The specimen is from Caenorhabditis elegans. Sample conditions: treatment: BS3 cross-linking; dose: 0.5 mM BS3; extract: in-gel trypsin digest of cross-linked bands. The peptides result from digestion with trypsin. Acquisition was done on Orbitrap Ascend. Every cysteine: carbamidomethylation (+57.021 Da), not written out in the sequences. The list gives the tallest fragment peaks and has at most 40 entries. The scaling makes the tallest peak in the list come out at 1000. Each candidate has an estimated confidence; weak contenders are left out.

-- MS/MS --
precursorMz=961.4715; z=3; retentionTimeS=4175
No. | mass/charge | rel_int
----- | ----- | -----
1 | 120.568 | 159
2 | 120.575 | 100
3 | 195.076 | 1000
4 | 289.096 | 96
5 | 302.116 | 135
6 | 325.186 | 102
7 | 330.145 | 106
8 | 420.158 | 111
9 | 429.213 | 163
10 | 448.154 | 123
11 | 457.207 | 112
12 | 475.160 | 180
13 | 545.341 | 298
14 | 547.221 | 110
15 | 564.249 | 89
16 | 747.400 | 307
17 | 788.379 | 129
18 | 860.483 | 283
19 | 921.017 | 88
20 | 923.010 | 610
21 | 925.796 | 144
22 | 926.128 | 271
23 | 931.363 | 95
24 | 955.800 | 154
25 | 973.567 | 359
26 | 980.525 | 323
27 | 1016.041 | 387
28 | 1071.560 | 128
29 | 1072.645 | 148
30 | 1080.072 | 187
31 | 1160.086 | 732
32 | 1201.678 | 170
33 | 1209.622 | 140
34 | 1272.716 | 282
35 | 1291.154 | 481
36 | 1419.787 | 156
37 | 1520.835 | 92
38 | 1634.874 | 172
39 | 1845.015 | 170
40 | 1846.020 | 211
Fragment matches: int(CQ) = 289.096, b2 = 302.116, int(PIN) = 325.186, b3-NH3 = 448.154, int(CQAD) = 475.160, y4 = 545.341, b4-NH3 = 547.221, b4 = 564.249, y6 = 747.400, y7 = 860.483, y16^2 = 923.010, precursor-NH3^3 = 955.800, y8 = 973.567, y17^2 = 980.525, y18^2 = 1016.041, y19-NH3^2 = 1071.560, y9 = 1072.645, y19^2 = 1080.072, y20^2 = 1160.086, y10 = 1201.678, y21^2 = 1209.622, y11 = 1272.716, y22^2 = 1291.154, y12 = 1419.787, y13 = 1520.835, y14 = 1634.874, y16 = 1845.015, y16 13C = 1846.020
Suggested sequence: [Acetyl]-QMYVCQADPINTFAEVLISDLREK, 0.60 / another sequence or form, 0.40
Precursor neutral mass: 2881.393 Da